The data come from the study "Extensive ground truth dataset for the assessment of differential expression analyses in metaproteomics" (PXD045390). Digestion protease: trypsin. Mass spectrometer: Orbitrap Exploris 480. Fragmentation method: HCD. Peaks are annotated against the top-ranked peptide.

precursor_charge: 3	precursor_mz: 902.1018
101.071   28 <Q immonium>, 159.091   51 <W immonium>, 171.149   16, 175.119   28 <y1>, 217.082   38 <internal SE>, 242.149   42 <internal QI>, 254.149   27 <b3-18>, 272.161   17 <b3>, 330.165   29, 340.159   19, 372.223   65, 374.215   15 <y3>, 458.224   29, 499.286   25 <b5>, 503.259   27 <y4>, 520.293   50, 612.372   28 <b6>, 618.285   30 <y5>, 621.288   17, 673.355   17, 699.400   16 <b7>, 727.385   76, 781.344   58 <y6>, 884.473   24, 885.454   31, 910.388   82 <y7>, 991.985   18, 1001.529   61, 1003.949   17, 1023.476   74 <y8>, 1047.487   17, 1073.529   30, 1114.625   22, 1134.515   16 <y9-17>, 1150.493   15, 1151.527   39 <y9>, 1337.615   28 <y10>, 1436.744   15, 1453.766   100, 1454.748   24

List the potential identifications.
1) VTAVQISPSNGPSEWQLEYDEQAR: 0.99

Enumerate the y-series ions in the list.
y1, y3, y4, y5, y6, y7, y8, y9 and y10.

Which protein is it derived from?
NAD-dependent formate dehydrogenase alpha subunit (fdsA, Q1MB07, Rhizobium johnstonii), residues 923 to 946.

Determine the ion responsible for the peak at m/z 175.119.
The peak at m/z 175.119 belongs to y1, i.e. the last residue (R), charge 1+.

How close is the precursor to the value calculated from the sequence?
Theory gives m/z 902.0998; the error is then +2.2 ppm.